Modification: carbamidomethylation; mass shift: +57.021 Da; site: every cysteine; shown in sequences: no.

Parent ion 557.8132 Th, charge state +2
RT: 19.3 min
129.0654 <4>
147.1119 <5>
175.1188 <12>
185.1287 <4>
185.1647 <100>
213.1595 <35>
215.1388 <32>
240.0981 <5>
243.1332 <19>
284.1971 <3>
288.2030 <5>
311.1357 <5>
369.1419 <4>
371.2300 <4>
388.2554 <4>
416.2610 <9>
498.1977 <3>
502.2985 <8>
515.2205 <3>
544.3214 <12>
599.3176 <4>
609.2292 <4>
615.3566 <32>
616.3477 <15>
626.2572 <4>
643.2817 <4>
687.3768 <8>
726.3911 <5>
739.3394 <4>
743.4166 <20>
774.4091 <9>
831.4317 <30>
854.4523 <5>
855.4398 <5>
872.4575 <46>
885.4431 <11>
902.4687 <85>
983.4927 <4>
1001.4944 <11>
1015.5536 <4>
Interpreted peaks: internal-AG = 129.0654; y(1) = 147.1119; internal-IA = 185.1287; a(2) = 185.1647; b(2) = 213.1595; b(3) = 284.1971; y(3)-NH3 = 371.2300; y(3) = 388.2554; y(4) = 502.2985; y(5)-NH3 = 599.3176; y(6) = 687.3768; y(7) = 774.4091; y(8) = 831.4317; b(9) = 855.4398; y(9)-NH3 = 885.4431; y(9) = 902.4687; y(10) = 1015.5536
Plausible peptides:
  VIAGSANNQLK (confidence 99%)
Modifications: none
Molecular formula: C47H83N15O16
Theoretical neutral mass: 1113.6142 Da
Precursor error: -2.1 ppm
Backbone bonds with an ion: 9 of 10
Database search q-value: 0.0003
Precursor neutral mass: 1113.612 Da

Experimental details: Proteins were digested with trypsin. MS/MS on Q Exactive HF, fragmentation by HCD.